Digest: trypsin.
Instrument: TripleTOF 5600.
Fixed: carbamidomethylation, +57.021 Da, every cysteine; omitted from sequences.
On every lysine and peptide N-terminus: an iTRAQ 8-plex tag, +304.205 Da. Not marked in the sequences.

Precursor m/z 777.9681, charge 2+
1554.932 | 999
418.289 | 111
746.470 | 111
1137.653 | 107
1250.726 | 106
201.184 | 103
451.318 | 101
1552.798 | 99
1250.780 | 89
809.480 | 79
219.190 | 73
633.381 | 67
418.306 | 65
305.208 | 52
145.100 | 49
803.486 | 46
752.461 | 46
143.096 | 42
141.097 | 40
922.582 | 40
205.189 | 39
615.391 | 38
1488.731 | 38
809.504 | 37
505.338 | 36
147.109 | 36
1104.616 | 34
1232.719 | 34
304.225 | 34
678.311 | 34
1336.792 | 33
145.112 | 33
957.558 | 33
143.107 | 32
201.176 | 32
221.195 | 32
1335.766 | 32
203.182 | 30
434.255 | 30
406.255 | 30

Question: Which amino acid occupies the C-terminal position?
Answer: Lysine (K)

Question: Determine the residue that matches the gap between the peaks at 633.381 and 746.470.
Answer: The gap equals 113.089 and corresponds to leucine or isoleucine (L/I), which has a residue mass of 113.084.

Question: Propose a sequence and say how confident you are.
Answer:
1. ISQLGPGFK [firm, 99%]

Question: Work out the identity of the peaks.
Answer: 451.318 is y1 +K; 752.461 is y4 +PGF; 809.480 is y5 +G; 922.582 is y6 +L; 1137.653 is y8 +SQ; 418.289 is b1 +I; 505.338 is b2 +S; 633.381 is b3 +Q; 746.470 is b4 +L; 803.486 is b5 +G; 957.558 is b7 +PG; 1104.616 is b8 +F; 1554.932 is prec

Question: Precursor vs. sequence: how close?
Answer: Expected m/z 777.9768; deviation -11.2 ppm.